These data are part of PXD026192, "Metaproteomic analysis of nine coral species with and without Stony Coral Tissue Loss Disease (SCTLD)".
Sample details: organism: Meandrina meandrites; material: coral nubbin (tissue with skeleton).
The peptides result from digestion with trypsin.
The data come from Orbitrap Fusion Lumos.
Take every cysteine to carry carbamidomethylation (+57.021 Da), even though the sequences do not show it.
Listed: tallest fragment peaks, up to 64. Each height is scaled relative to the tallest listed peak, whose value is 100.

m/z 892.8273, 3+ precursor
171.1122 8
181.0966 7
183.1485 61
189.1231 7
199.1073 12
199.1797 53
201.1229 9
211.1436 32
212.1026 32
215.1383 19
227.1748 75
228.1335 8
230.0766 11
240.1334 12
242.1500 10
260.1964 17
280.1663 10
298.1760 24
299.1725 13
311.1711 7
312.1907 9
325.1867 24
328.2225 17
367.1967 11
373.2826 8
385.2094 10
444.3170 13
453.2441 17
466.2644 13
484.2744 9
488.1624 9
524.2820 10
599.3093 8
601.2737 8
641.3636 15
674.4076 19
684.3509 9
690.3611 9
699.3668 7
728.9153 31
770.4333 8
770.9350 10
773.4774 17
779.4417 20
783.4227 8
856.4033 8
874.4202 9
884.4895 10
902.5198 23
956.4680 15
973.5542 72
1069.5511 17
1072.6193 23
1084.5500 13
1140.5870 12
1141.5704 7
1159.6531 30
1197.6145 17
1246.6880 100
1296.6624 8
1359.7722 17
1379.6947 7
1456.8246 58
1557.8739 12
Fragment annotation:
189.1231,y2 +AV
641.3636,y6
230.0766,b2 +ND
488.1624,b4 +EE
956.4680,b8
1069.5511,b9 +L
1140.5870,b10 +A
1197.6145,b11 +G
599.3093,b11^2
699.3668,b13^2 +VT
171.1122,y2-18
299.1725,y3-18
690.3611,b13-18^2
Possible identities:
* NDEELNKLLAGVTIAQGGVLPNIQAV (90%)
Modifications: none
Monoisotopic mass: 2675.4494 Da
Backbone bonds with an ion: 9 of 25
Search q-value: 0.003
Measured neutral mass: 2675.460 Da
Termini: one end was not made by the enzyme
Order not shown by the fragments: N1-D2, L5-L8, V12-T13, I14-L20, P21-Q24, A25-V26